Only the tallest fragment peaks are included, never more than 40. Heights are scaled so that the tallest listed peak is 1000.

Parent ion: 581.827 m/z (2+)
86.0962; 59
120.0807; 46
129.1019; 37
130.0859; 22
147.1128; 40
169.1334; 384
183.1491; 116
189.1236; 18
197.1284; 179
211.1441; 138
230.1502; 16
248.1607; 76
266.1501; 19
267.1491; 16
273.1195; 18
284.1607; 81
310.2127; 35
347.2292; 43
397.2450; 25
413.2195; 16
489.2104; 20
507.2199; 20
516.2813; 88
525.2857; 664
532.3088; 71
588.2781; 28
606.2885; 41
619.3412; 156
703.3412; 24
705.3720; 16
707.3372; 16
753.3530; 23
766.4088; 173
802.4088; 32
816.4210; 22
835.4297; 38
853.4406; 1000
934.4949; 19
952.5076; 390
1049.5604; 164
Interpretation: IPVSFSGQVTK
ID confidence: 99%
Could also be: none
Calculated mass: 1161.6394 Da | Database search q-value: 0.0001 | Source protein: AIG1-type G domain-containing protein (KIW84_014572, A0A9D5GZA4) | Position in protein: 1245-1255 | Organism: Pisum sativum | Neutral mass: 1161.639 Da
Peak labels:
* 147.11 = y1
* 248.16 = y2
* 347.23 = y3
* 532.31 = y5
* 619.34 = y6
* 766.41 = y7
* 853.44 = y8
* 952.51 = y9
* 1049.56 = y10
* 525.29 = y10++
* 211.14 = b2
* 310.21 = b3
* 397.25 = b4
* 816.42 = b8
* 129.10 = y1-H2O
* 130.09 = y1-NH3
* 230.15 = y2-H2O
* 835.43 = y8-H2O
* 934.49 = y9-H2O
* 516.28 = y10-H2O++
* 183.15 = a2
* 169.13 = internal-PV-CO
* 197.13 = internal-PV
* 266.15 = internal-PVS-H2O
* 273.12 = internal-SGQ
* 284.16 = internal-PVS
* 86.10 = imm(L/I)
* 120.08 = imm(F)

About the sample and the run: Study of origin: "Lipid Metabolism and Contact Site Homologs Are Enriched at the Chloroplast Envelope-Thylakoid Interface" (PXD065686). Species of origin: Lathyrus oleraceus. Experimental condition: material: chloroplast membrane fraction; extract: sucrose gradient membrane fraction, in-gel tryptic digest. Cleavage enzyme: trypsin. The peptides were measured on Orbitrap Eclipse.